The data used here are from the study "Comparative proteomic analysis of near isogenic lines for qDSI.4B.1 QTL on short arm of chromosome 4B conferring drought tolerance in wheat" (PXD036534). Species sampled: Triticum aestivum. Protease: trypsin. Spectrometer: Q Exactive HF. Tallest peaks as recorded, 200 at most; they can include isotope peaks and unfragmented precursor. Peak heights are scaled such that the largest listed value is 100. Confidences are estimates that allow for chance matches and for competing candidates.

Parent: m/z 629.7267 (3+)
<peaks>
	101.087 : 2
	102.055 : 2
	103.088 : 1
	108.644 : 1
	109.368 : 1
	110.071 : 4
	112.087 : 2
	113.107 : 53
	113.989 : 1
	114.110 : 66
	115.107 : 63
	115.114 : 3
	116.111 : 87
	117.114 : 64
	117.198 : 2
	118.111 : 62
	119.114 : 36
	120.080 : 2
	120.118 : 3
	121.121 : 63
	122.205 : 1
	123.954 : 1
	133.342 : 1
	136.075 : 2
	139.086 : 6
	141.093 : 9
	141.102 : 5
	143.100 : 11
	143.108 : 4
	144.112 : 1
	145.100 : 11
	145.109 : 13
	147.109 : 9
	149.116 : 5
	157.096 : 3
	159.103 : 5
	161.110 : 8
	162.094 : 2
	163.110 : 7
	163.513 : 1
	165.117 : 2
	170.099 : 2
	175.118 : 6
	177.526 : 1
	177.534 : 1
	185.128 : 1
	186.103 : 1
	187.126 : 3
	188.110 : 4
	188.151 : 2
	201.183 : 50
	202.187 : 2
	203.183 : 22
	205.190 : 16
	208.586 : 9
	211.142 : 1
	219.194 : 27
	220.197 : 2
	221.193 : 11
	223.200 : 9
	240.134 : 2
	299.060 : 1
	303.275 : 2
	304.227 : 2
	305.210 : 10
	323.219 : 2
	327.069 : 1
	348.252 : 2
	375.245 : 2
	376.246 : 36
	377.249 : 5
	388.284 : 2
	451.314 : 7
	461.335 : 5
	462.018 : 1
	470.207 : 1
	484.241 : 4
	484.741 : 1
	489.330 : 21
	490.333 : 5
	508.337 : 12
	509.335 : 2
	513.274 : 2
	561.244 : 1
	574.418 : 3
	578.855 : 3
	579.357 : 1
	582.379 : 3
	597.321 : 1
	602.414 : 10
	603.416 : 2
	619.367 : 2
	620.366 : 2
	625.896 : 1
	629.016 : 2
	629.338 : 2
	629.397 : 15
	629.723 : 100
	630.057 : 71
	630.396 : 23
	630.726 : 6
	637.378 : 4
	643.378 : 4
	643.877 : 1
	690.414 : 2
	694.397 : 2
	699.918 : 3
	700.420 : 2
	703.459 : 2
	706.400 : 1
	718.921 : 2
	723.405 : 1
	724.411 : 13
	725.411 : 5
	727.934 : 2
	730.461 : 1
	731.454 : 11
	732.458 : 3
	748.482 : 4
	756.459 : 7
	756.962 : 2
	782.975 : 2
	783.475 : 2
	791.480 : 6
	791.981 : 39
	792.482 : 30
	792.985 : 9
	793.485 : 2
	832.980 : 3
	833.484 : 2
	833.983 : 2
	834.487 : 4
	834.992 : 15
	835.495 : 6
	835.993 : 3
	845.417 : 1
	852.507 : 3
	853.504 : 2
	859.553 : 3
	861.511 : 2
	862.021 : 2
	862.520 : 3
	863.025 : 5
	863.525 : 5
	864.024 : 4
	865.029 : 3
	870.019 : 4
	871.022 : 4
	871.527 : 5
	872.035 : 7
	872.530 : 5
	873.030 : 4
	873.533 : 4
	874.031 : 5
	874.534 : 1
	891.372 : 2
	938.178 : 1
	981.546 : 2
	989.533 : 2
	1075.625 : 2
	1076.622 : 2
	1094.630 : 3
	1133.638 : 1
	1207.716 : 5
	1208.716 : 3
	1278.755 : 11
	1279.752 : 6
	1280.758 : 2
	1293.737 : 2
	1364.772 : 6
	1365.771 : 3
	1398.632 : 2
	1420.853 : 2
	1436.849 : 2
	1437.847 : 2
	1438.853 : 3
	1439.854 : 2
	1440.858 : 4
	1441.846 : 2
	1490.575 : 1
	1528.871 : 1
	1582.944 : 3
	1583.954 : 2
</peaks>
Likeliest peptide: [iTRAQ8plex]-ALLEK[iTRAQ8plex]SEGK[iTRAQ8plex]
ID confidence: secure, 99%
Theoretical neutral mass: 1886.1605 Da; Precursor error: -1.2 ppm; Matched intensity: 59%; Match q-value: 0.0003; Precursor neutral mass: 1886.158 Da
Ions assigned: {"451.314": "y1", "508.337": "y2", "637.378": "y3", "724.411": "y4", "578.855": "y5 2+", "643.378": "y6 2+", "699.918": "y7 2+", "756.459": "y8 2+", "376.246": "b1", "489.330": "b2", "602.414": "b3", "731.454": "b4", "582.379": "b5 2+", "625.896": "b6 2+", "690.414": "b7 2+", "1436.849": "b8", "718.921": "b8 2+", "619.367": "y3-H2O", "706.400": "y4-H2O", "348.252": "a1", "461.335": "a2", "574.418": "a3", "703.459": "a4", "629.723": "precursor 3+", "102.055": "imm E", "305.210": "tag ion", "113.107": "reporter ion", "114.110": "reporter ion", "115.107": "reporter ion", "115.114": "reporter ion", "116.111": "reporter ion", "117.114": "reporter ion", "118.111": "reporter ion", "119.114": "reporter ion", "120.118": "reporter ion", "121.121": "reporter ion", "377.249": "b1 iso1", "490.333": "b2 iso1", "579.357": "y5 2+ iso1", "603.416": "b3 iso1", "620.366": "y3-H2O iso1", "630.057": "precursor 3+ iso1", "630.396": "precursor 3+ iso2", "630.726": "precursor 3+ iso3", "643.877": "y6 2+ iso1", "700.420": "y7 2+ iso1", "725.411": "y4 iso1", "732.458": "b4 iso1", "756.962": "y8 2+ iso1", "1437.847": "b8 iso1"}